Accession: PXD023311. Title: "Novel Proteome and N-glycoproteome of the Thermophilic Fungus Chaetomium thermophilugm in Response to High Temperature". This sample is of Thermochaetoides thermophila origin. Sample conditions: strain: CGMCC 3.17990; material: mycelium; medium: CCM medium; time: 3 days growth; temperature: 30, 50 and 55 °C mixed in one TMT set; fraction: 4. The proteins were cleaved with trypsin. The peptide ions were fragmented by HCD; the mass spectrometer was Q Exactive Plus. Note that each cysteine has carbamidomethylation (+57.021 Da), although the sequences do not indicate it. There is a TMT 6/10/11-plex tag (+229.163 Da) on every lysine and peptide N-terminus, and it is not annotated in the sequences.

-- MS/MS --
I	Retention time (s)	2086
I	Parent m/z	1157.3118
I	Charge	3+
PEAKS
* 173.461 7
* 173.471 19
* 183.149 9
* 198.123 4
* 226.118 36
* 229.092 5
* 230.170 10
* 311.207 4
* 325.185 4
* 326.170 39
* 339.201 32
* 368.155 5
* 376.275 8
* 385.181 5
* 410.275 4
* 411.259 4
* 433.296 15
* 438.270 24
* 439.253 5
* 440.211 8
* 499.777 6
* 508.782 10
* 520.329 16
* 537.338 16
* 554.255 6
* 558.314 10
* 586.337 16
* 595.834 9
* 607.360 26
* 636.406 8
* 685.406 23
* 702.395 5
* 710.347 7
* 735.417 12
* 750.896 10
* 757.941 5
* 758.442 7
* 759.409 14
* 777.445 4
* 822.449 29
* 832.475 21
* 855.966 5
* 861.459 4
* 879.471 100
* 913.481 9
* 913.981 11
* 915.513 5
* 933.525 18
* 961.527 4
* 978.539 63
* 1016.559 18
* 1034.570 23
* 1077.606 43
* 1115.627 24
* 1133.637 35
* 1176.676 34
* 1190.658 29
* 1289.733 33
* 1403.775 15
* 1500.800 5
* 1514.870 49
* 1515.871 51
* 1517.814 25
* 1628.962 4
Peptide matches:
- LQDVFTTVGVNNPIDLPQIVVVGSQSSGK, probability 99%
Theoretical neutral mass: 3468.9234 Da; Explained intensity: 85%; Bond coverage: 21 of 28; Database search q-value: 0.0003; Species: Chaetomium thermophilum; Measured neutral mass: 3468.914 Da; Order not fixed by the main ion series: L1-D3, P13-L16, P17-I19
Ion assignments: 376.275 is y1 +K | 433.296 is y2 +G | 520.329 is y3 +S | 607.360 is y4 +S | 735.417 is y5 +Q | 822.449 is y6 +S | 879.471 is y7 +G | 978.539 is y8 +V | 1077.606 is y9 +V | 1176.676 is y10 +V | 1514.870 is y13 +PQI | 757.941 is y13(2+) | 586.337 is b3 +LQD | 685.406 is b4 +V | 832.475 is b5 +F | 933.525 is b6 +T | 1034.570 is b7 +T | 1133.637 is b8 +V | 1190.658 is b9 +G | 1289.733 is b10 +V | 1403.775 is b11 +N | 1517.814 is b12 +N | 861.459 is y7-H2O | 915.513 is b6-H2O | 1016.559 is b7-H2O | 1115.627 is b8-H2O | 198.123 is int PQ-CO | 226.118 is int PQ | 229.092 is int NN | 325.185 is int NPI | 326.170 is int PID | 339.201 is int LPQ | 385.181 is int GVNN | 438.270 is int PQIV | 439.253 is int PIDL | 440.211 is int NPID | 537.338 is int PQIVV | 636.406 is int PQIVVV | 230.170 is intact tag | 758.442 is y13(2+) isotope | 1515.871 is y13 isotope